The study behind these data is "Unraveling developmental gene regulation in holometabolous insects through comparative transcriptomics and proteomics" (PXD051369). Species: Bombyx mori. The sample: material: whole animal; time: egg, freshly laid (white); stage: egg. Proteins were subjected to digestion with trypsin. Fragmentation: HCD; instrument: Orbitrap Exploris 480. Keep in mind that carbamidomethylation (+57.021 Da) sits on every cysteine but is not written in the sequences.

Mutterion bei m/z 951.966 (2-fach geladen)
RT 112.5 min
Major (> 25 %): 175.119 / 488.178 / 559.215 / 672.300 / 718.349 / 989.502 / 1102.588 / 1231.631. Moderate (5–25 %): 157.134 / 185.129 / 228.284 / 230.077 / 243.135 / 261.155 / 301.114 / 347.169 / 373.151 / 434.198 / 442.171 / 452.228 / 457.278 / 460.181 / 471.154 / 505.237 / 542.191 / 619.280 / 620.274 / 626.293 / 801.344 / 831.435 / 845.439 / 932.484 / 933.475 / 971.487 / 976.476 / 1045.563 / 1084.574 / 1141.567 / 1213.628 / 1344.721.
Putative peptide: [Gln->pyro-Glu]-QFNDALELGTIVNASGDR [99%]
PTMs: cyclisation to pyroglutamate on the N-terminus | Explained intensity: 89% | Cleavages seen: 14 of 17 | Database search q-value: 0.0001 | Precursor neutral mass: 1901.917 Da | Order not fixed by the main ion series: Q1-N3, G16-D17
Peak assignments:
int. AL-28: 157.134
y1: 175.119
int. AL: 185.129
int. ND: 230.077
int. LE: 243.135
int. NDA: 301.114
y3: 347.169
b3: 373.151
y4: 434.198
a4: 460.181
b4-17: 471.154
b4: 488.178
y5: 505.237
b5-17: 542.191
b5: 559.215
y6: 619.280
b6: 672.300
y7: 718.349
b7: 801.344
y8: 831.435
y9: 932.484
y10-18: 971.487
y10: 989.502
y11-18: 1084.574
y11: 1102.588
y12-18: 1213.628
y12: 1231.631
y13: 1344.721